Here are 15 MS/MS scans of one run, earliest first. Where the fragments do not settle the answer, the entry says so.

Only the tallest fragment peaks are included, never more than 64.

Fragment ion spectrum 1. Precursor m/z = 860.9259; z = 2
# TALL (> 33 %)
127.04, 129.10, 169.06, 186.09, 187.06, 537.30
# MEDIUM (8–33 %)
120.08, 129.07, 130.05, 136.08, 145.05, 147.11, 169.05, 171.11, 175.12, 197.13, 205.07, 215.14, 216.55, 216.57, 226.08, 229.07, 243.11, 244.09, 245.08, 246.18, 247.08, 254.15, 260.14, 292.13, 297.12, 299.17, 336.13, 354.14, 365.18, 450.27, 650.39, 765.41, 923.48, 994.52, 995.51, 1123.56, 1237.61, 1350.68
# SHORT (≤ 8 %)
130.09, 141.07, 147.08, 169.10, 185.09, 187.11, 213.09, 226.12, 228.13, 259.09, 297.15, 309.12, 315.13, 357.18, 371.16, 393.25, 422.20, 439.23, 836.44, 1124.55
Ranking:
#1 GQGQINEASADISGFVK - almost certain, 99%
Modified residues: none
Peak annotations: 186.09 b2 | 129.10 y1-H2O | 537.30 y5 | 169.06 b2-NH3 | 1237.61 y12 | 994.52 y10 | 923.48 y9 | 243.11 b3 | 650.39 y6 | 450.27 y4 | 147.11 y1 | 120.08 imm F | 354.14 b4-NH3 | 292.13 internal-SGF | 244.09 internal-NE | 246.18 y2 | 297.12 internal-NEA-H2O | 765.41 y7 | 1123.56 y11 | 226.08 b3-NH3 | 299.17 internal-GQI | 1350.68 y13 | 228.13 internal-IN | 130.09 y1-NH3 | 836.44 y8 | 371.16 b4 | 357.18 internal-INE | 393.25 y3 | 315.13 internal-NEA

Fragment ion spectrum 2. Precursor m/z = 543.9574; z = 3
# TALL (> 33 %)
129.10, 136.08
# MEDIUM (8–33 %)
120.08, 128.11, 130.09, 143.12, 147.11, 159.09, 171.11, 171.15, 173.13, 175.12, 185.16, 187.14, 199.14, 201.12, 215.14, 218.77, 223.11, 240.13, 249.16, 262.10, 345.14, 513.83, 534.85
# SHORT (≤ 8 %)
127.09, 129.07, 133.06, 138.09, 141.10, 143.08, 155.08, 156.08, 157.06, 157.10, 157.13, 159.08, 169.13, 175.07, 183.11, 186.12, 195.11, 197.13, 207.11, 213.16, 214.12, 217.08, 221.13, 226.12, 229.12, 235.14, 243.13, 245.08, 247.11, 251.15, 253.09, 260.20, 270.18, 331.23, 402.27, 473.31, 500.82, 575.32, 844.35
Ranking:
#1 VTSGAHFDTQIAAAIK - highly likely, 90%
Modified residues: none
Peak annotations: 129.10 y1-H2O | 173.13 a2 | 147.11 y1 | 120.08 imm F | 130.09 y1-NH3 | 201.12 b2 | 260.20 y2 | 473.31 y5 | 331.23 y3 | 183.11 b2-H2O | 402.27 y4

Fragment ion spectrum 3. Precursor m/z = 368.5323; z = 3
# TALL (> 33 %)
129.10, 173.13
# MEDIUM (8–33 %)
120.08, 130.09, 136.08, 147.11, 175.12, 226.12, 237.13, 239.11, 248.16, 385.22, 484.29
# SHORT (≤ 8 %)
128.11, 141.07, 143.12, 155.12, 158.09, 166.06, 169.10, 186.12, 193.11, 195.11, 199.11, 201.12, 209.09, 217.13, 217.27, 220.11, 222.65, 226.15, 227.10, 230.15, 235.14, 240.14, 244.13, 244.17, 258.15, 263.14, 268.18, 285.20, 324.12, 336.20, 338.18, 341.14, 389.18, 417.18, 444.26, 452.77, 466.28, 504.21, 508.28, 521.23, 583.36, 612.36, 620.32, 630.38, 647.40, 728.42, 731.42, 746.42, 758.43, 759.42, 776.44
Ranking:
#1 NDKYVVHTK - almost certain, 99%
Modified residues: none
Peak annotations: 129.10 y1-H2O | 136.08 imm Y | 130.09 y1-NH3 | 147.11 y1 | 248.16 y2 | 385.22 y3 | 484.29 y4 | 746.42 y6 | 583.36 y5 | 521.23 b4 | 466.28 y4-H2O | 338.18 internal-VHT | 230.15 y2-H2O | 341.14 b3-NH3 | 336.20 internal-VVH | 504.21 b4-NH3 | 728.42 y6-H2O | 193.11 y3(2+)

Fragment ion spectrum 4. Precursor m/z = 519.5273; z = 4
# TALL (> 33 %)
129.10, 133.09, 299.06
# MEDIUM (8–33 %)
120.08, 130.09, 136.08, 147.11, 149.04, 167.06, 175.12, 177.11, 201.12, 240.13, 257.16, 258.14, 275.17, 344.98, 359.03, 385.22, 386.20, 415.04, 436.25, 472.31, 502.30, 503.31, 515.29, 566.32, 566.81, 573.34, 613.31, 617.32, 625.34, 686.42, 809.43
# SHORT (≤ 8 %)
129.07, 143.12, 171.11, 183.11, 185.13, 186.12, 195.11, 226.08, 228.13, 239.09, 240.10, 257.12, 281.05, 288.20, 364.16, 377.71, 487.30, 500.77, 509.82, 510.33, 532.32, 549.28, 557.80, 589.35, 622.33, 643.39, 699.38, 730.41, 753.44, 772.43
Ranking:
#1 GRLSTKEVENQM(+15.99)LAVQQK - almost certain, 99%
Modified residues: oxidation on M12
Peak annotations: 129.10 y1-H2O | 573.34 y5 | 502.30 y4 | 147.11 y1 | 258.14 b7(3+) | 386.20 y3-NH3 | 130.09 y1-NH3 | 385.22 y3-H2O | 275.17 y2 | 686.42 y6 | 257.16 y2-H2O | 515.29 b5 | 436.25 b8(2+) | 613.31 b11-NH3(2+) | 557.80 b10(2+) | 500.77 b9(2+) | 643.39 b6 | 377.71 b7-H2O(2+) | 549.28 b10-NH3(2+) | 772.43 b7

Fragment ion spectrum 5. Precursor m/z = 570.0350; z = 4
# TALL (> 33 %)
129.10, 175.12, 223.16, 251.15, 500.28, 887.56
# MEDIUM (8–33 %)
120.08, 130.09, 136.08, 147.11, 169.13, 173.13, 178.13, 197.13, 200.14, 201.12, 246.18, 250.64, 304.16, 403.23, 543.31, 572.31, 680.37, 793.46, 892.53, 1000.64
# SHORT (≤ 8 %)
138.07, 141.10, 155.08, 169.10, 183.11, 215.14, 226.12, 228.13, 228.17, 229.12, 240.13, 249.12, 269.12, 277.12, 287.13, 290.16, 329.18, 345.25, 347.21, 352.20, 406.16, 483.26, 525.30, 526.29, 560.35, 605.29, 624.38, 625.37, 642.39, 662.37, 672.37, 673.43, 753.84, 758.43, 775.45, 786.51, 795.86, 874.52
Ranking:
#1 AKFEEINSTHFSDTVAPVER - highly likely, 90%
Modified residues: none
Peak annotations: 500.28 y4 | 175.12 y1 | 250.64 y4(2+) | 120.08 imm F | 403.23 y3 | 200.14 b2 | 304.16 y2 | 483.26 y4-NH3 | 406.16 internal-FEE | 347.21 b3 | 183.11 b2-NH3 | 795.86 b14-NH3(2+) | 753.84 b13(2+) | 287.13 y2-NH3 | 605.29 b5
Probable second peptide in the scan: HLTLTNLVVK/2 at m/z 569.35, with 147.11 y1 | 246.18 y2 | 251.15 b2 | 345.25 y3 | 352.20 b3 | 680.37 b6 | 786.51 y7 | 793.46 b7 | 887.56 y8 | 892.53 b8 | 1000.64 y9

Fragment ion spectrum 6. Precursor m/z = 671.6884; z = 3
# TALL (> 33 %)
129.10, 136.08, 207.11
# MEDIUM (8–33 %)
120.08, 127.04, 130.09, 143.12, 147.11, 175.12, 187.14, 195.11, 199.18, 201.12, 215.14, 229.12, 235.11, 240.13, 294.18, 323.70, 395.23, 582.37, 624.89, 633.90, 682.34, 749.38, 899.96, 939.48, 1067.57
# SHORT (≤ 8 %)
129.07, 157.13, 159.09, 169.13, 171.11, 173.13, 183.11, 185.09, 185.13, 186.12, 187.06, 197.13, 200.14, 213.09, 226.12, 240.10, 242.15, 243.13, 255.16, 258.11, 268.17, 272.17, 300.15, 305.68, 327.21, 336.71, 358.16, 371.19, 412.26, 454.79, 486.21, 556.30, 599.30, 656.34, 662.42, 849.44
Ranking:
#1 YALDLEQIKGTVSAETFK - highly likely, 90%
Modified residues: none
Peak annotations: 136.08 imm Y | 129.10 y1-H2O | 207.11 a2 | 235.11 b2 | 120.08 imm F | 939.48 y9 | 147.11 y1 | 130.09 y1-NH3 | 682.34 y6 | 1067.57 y10 | 294.18 y2 | 395.23 y3 | 371.19 internal-LEQ | 300.15 internal-ALD | 358.16 internal-DLE

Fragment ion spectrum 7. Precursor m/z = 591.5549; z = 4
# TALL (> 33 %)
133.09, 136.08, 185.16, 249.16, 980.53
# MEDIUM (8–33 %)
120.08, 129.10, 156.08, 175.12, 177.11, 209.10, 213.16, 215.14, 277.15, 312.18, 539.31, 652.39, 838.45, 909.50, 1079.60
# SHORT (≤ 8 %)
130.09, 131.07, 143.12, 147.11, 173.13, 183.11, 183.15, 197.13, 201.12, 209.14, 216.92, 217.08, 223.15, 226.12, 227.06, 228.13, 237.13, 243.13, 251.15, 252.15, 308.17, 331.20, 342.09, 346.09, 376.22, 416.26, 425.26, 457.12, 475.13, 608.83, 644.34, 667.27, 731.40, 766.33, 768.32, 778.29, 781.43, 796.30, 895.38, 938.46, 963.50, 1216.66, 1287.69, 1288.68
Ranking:
#1 VIYLEDDDIAHVAAGELNIHR - almost certain, 99%
Modified residues: none
Peak annotations: 136.08 imm Y | 185.16 a2 | 249.16 internal-IY-CO | 980.53 y9 | 213.16 b2 | 175.12 y1 | 1079.60 y10 | 909.50 y8 | 838.45 y7 | 539.31 y4 | 215.14 internal-LE-CO | 277.15 internal-IY | 312.18 y2 | 209.10 internal-AH | 652.39 y5 | 243.13 internal-LE | 209.14 internal-HV-CO | 308.17 internal-AHV | 1216.66 y11 | 237.13 internal-HV | 223.15 internal-IH-CO | 425.26 y3 | 346.09 internal-DDD | 608.83 y11(2+) | 376.22 b3 | 1287.69 y12 | 251.15 internal-IH | 963.50 y9-NH3 | 228.13 internal-LN | 781.43 y6 | 644.34 y12(2+)

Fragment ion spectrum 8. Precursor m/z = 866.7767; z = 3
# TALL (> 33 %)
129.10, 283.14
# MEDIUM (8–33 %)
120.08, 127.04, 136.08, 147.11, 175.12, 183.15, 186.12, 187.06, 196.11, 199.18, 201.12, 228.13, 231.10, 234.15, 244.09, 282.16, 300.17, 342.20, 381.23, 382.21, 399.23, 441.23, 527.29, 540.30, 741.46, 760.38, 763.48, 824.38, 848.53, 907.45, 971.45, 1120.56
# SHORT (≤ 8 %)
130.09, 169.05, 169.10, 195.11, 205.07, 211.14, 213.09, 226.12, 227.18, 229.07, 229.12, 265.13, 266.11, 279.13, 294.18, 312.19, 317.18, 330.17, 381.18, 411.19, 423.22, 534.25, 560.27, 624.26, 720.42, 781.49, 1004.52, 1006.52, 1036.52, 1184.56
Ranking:
#1 NGKVQPITEVYGKNVFSLNEM(+15.99)SK - highly likely, 90%
Modified residues: oxidation on M21
Peak annotations: 129.10 y1-H2O | 283.14 b3-NH3 | 399.23 b4 | 136.08 imm Y | 527.29 b5 | 441.23 internal-PITE | 300.17 b3 | 282.16 b3-H2O | 971.45 y8 | 907.45 y8-CH4SO | 760.38 y7-CH4SO | 381.23 b4-H2O | 382.21 b4-NH3 | 120.08 imm F | 147.11 y1 | 540.30 internal-PITEV | 824.38 y7 | 234.15 y2 | 1120.56 y10-CH4SO | 624.26 y5 | 381.18 y3 | 560.27 y5-CH4SO | 330.17 internal-TEV | 317.18 y3-CH4SO | 1184.56 y10 | 1006.52 y9-CH4SO | 1036.52 y18(2+) | 1004.52 y18-CH4SO(2+) | 294.18 internal-PIT-H2O | 130.09 y1-NH3 | 312.19 internal-PIT

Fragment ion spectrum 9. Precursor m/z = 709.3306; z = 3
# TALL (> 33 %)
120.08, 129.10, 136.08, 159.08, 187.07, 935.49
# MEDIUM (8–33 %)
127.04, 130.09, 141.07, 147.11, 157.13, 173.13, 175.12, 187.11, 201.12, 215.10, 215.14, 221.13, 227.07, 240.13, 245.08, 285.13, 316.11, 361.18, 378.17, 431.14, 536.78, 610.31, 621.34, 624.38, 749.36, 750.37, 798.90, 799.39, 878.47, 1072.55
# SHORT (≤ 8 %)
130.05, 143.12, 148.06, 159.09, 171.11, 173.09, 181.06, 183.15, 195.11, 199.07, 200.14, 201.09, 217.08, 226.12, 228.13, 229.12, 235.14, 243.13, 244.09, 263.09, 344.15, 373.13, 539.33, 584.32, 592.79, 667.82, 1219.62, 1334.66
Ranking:
#1 DAEDVVYDFHGKEFLGER - almost certain, 99%
Modified residues: none
Peak annotations: 159.08 a2 | 935.49 y8 | 136.08 imm Y | 187.07 b2 | 120.08 imm F | 175.12 y1 | 245.08 internal-ED | 750.37 y6 | 536.78 y9(2+) | 749.36 y12(2+) | 1072.55 y9 | 431.14 b4 | 316.11 b3 | 215.10 internal-DV | 187.11 internal-DV-CO | 799.39 y13(2+) isotope | 610.31 y10(2+) | 621.34 y5 | 798.90 y13(2+) | 227.07 internal-ED-H2O | 285.13 internal-FH | 878.47 y7 | 378.17 internal-VYD | 361.18 y3 | 667.82 y11(2+) | 201.09 internal-AE | 1219.62 y10 | 1334.66 y11 | 217.08 internal-ED-CO | 173.09 internal-AE-CO | 171.11 internal-LG | 143.12 internal-LG-CO

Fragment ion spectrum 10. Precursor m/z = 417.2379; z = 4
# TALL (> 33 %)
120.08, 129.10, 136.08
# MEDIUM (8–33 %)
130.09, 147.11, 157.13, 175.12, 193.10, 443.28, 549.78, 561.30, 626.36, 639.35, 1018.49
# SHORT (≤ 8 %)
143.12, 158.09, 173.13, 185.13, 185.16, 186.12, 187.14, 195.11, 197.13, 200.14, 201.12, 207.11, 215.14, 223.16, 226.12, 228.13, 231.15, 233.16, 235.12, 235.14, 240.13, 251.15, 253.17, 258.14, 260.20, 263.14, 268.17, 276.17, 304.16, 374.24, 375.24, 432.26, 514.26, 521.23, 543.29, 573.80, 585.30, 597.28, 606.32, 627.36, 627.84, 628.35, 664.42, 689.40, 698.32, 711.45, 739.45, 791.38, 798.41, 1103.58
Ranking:
#1 LFKGYGDIREINIK - highly likely, 90%
Modified residues: none
Peak annotations: 129.10 y1-H2O | 120.08 imm F | 136.08 imm Y | 130.09 y1-NH3 | 147.11 y1 | 443.28 y7(2+) | 639.35 y11(2+) | 514.26 internal-DIRE | 260.20 y2 | 186.12 b3-H2O(2+) | 233.16 a2 | 374.24 y3

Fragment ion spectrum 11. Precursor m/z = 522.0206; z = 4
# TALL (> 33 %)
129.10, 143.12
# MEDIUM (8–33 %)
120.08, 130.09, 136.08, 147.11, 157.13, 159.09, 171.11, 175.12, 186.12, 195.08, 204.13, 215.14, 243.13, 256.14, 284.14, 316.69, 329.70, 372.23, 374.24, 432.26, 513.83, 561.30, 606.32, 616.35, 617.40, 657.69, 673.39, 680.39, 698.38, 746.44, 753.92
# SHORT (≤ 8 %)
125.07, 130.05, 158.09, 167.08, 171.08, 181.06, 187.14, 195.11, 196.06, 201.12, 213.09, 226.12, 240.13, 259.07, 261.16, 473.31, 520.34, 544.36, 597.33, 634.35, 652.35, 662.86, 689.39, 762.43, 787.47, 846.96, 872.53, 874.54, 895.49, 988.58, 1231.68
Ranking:
#1 GIEM(+15.99)AEHAAEKTKEAVGLGK - highly likely, 90%
Modified residues: oxidation on M4
Peak annotations: 129.10 y1-H2O | 143.12 a2 | 204.13 y2 | 130.09 y1-NH3 | 147.11 y1 | 171.11 b2 | 374.24 y4 | 673.39 y7 | 186.12 y2-H2O | 473.31 y5

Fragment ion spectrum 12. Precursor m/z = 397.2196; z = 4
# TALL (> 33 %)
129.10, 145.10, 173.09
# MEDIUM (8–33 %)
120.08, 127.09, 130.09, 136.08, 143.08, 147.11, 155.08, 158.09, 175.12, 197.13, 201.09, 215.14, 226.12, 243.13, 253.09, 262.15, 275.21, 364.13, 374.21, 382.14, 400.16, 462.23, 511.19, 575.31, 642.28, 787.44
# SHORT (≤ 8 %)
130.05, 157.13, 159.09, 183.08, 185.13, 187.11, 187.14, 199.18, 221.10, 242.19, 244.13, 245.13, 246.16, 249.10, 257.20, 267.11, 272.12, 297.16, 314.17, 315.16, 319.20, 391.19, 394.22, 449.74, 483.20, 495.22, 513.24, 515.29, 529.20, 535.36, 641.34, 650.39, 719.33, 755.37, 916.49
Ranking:
#1 ATAAELLEHDFLKK - almost certain, 99%
Modified residues: none
Peak annotations: 129.10 y1-H2O | 145.10 a2 | 173.09 b2 | 130.09 y1-NH3 | 147.11 y1 | 155.08 b2-H2O | 120.08 imm F | 226.12 b3-H2O | 275.21 y2 | 787.44 y6 | 400.16 internal-HDF | 650.39 y5 | 314.17 internal-AEL | 513.24 internal-HDFL | 535.36 y4 | 244.13 b3 | 272.12 internal-AAE | 916.49 y7 | 394.22 y6(2+) | 529.20 internal-EHDF | 257.20 y2-H2O | 449.74 y7-H2O(2+) | 495.22 internal-LEHD | 315.16 b4 | 515.29 y8(2+) | 297.16 b4-H2O

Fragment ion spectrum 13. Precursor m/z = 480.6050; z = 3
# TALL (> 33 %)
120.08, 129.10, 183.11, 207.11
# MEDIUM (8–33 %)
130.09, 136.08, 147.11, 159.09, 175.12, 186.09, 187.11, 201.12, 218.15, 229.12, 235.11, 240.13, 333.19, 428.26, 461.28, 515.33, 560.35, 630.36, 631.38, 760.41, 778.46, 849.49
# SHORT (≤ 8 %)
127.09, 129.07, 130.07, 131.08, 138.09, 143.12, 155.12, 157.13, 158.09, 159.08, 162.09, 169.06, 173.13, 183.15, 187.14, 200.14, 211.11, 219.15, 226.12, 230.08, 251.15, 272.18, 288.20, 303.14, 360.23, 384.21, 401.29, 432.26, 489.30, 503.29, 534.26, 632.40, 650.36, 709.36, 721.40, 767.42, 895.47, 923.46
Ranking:
#1 SFVEKAFAVTGRK - almost certain, 99%
Modified residues: none
Peak annotations: 129.10 y1-H2O | 120.08 imm F | 207.11 a2 | 461.28 y4 | 849.49 y8 | 631.38 y6 | 235.11 b2 | 778.46 y7 | 560.35 y5 | 147.11 y1 | 130.09 y1-NH3 | 360.23 y3 | 489.30 y9(2+)

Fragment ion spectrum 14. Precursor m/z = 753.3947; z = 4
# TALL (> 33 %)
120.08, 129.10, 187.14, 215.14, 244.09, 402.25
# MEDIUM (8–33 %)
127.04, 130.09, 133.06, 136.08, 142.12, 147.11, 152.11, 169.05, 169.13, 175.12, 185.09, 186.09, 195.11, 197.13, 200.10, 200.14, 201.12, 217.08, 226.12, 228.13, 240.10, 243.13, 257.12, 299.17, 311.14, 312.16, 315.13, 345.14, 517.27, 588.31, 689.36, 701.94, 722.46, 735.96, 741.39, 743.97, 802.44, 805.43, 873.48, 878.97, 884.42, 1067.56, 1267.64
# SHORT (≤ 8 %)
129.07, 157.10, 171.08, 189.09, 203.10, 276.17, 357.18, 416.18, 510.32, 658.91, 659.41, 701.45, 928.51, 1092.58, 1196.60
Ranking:
#1 LTDQAANIEQAVFKTIAEGHALTADLGGR - almost certain, 99%
Modified residues: none
Peak annotations: 402.25 y4 | 187.14 a2 | 215.14 b2 | 120.08 imm F | 873.48 y9 | 802.44 y8 | 689.36 y7 | 315.13 internal-DQA | 197.13 b2-H2O | 1067.56 y11 | 175.12 y1 | 257.12 internal-AAN | 228.13 internal-LGG | 1267.64 y13 | 299.17 internal-ANI | 878.97 y17(2+) | 588.31 y6 | 345.14 internal-TDQ | 805.43 y16(2+) | 312.16 b3-H2O | 517.27 y5 | 741.39 y15(2+) | 1092.58 y21(2+) | 1196.60 y12 | 357.18 internal-NIE | 416.18 internal-TDQA | 928.51 y18(2+)

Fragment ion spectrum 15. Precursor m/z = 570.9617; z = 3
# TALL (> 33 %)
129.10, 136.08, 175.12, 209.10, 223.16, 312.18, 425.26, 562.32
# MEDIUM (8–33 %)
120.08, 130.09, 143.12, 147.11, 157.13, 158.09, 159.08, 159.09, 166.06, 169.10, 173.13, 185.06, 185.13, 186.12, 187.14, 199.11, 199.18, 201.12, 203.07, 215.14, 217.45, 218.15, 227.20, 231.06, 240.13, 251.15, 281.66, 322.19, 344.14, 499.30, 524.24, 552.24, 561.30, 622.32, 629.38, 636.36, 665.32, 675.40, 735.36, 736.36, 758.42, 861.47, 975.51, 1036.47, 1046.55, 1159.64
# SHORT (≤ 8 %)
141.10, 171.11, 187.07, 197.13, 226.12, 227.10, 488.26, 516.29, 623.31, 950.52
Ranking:
#1 RNHSQESLELNVQR picked at isotope +1 - more likely than not, 75%
#2 other - less likely, 25%
Peak annotations: 175.12 y1 | 758.42 y6 | 158.09 y1-NH3 | 629.38 y5 | 516.29 y4 | 623.31 b5

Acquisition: For digestion, trypsin was used. These are HCD spectra acquired on Q Exactive.